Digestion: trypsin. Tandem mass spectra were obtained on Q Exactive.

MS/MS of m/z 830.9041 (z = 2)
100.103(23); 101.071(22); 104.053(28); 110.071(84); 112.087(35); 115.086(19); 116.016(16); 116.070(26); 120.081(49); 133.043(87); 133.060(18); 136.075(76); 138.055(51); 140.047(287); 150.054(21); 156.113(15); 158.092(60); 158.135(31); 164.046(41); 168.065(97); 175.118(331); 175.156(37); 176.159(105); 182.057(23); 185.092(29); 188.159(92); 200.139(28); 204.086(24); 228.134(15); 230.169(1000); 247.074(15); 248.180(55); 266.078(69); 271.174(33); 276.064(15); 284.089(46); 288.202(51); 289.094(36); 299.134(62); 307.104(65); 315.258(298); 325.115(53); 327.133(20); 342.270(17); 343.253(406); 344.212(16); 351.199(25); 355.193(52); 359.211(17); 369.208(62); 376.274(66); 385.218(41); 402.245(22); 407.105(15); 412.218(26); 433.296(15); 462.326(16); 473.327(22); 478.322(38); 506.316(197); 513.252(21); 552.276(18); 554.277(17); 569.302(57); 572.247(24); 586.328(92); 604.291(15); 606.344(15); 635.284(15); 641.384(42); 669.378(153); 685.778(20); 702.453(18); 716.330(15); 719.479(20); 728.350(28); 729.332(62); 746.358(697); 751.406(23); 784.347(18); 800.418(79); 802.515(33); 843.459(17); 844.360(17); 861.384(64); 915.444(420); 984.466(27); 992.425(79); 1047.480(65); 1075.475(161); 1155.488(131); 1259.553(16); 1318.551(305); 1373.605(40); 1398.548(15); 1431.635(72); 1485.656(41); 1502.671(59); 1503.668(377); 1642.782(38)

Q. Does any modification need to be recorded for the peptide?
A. Yes, it is modified: a TMT 6/10/11-plex tag on the N-terminus and carbamidomethylation on C6.

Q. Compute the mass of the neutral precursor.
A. Mass (neutral) 1659.794 Da, computed as (m/z − 1.00728) × 2.

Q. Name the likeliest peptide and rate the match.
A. (+229.16)-IYYMDC(+57.02)PSNLR
Estimated probability: 0.99

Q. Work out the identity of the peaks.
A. whole tag 230.169, y6 746.358, b5 915.444, b1 343.253, y1 175.118, y10 1318.551, a1 315.258, b2 506.316, b6 1075.475, b3 669.378, y9 1155.488, y5 586.328, immonium C(cam) 133.043, b4 800.418, y8 992.425, immonium Y 136.075, a6 1047.480, y7 861.384, PSN internal 299.134, y6-NH3 729.332, y1-NH3 158.092, y5-NH3 569.302, y2 288.202, a3 641.384, y3-NH3 385.218, b9 1373.605, a2 478.322, immonium R-NH3 112.087, y2-NH3 271.174, PS internal 185.092, y6-H2O 728.350, NL-CO internal 200.139, immonium M 104.053, PSNL internal 412.218, y3 402.245, YY internal 327.133, y7-NH3 844.360, b8 1259.553, DC(+57.02) internal 276.064, MDC(+57.02) internal 407.105, MD internal 247.074, NL internal 228.134

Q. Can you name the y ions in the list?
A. y1, y2, y3, y5, y6, y7, y8, y9 and y10.

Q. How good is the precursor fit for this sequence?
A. Calc. m/z 830.9049, error -0.9 ppm.

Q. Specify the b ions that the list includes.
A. b1, b2, b3, b4, b5, b6, b8 and b9.